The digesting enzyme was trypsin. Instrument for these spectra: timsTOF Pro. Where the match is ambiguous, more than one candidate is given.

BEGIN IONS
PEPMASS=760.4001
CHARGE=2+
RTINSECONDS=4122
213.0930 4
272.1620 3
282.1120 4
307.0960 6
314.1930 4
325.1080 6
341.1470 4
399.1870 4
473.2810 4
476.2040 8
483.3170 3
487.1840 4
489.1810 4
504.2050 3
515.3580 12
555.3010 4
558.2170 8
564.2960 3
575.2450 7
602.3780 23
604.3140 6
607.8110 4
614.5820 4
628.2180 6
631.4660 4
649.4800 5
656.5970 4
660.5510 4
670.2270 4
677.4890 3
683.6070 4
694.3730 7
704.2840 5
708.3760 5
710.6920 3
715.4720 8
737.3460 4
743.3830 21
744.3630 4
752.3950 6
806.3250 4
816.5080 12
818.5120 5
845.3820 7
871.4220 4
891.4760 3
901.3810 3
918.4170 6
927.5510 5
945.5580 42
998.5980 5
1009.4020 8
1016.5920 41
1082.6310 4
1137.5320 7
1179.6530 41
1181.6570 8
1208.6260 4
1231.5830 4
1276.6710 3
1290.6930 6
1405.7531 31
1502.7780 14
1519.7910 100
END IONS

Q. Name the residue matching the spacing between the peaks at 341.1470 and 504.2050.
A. Gap: 163.0580 | Match: tyrosine (Y) | Residue mass: 163.0633

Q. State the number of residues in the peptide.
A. 14 residues.

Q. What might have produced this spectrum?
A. NPEYAETLSLLAAK
Chance of being right: 0.99

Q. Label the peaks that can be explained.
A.
  272.16 y3-NH3
  341.15 b3
  473.28 y9^2
  487.18 b4-NH3
  504.21 b4
  515.36 y5
  558.22 b5-NH3
  575.25 b5
  602.38 y6
  694.37 y13-H2O^2
  704.28 b6
  715.47 y7
  816.51 y8
  901.38 b8-NH3
  918.42 b8
  927.55 y9-H2O
  945.56 y9
  998.60 y10-H2O
  1016.59 y10
  1179.65 y11
  1290.69 y12-H2O
  1405.75 y13
  1519.79 prec